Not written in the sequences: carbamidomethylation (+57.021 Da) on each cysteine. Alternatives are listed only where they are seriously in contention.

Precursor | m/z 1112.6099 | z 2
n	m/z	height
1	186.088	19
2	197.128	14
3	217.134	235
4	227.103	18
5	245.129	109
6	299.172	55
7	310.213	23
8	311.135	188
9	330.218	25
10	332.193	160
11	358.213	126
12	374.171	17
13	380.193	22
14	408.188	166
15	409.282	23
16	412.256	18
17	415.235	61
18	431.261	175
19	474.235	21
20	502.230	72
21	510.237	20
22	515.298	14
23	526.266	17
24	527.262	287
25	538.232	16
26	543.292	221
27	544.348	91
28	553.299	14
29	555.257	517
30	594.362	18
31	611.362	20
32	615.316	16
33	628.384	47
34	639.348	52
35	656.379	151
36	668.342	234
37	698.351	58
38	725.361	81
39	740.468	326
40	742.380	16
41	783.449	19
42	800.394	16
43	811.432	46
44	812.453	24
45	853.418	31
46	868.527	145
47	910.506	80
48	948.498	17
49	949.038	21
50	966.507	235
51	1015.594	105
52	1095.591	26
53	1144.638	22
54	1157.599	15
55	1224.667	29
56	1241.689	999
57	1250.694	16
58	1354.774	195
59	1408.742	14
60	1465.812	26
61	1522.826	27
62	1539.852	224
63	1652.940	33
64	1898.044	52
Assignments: 332.193 -> y3, 431.261 -> y4, 544.348 -> y5, 740.468 -> y7, 868.527 -> y9, 1015.594 -> y10, 1144.638 -> y11, 1241.689 -> y12, 1354.774 -> y13, 1539.852 -> y15, 1652.940 -> y16, 949.038 -> y18²⁺, 1224.667 -> y12-NH3, 1465.812 -> y14-NH3, 1522.826 -> y15-NH3, 311.135 -> b3-NH3, 408.188 -> b4-NH3, 555.257 -> b5-NH3, 668.342 -> b6-NH3, 725.361 -> b7-NH3, 853.418 -> b8-NH3, 966.507 -> b9-NH3, 186.088 -> internal GQ, 197.128 -> internal PV, 217.134 -> internal PF-CO, 227.103 -> internal PE, 245.129 -> internal PF, 299.172 -> internal LGQ, 310.213 -> internal PVI, 358.213 -> internal PFL, 374.171 -> internal PEF, 409.282 -> internal PVIV, 412.256 -> internal LGQL, 415.235 -> internal PFLG, 502.230 -> internal PEFGA, 543.292 -> internal PFLGQ, 594.362 -> internal PVIVGQ, 656.379 -> internal PFLGQL
Putative peptide: QAQPFLGQLPEFGAPVIVGQK - secure, 99%
Calculated mass: 2223.2052 Da | Error: +0.0 ppm | Matched intensity: 84% | Bond coverage: 12 of 20 | Taxon: Sordaria macrospora | Observed mass: 2223.205 Da

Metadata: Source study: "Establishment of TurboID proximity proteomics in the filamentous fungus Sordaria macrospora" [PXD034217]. The sample was obtained from Sordaria macrospora. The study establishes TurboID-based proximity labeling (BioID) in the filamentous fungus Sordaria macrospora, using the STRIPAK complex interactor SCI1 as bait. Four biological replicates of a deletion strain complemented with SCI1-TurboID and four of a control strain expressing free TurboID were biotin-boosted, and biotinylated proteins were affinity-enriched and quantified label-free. Digestion protease: trypsin. Acquired on Q Exactive HF. Peaks come from MaxQuant's processed lists, in which most multiply charged fragments are given as 1+.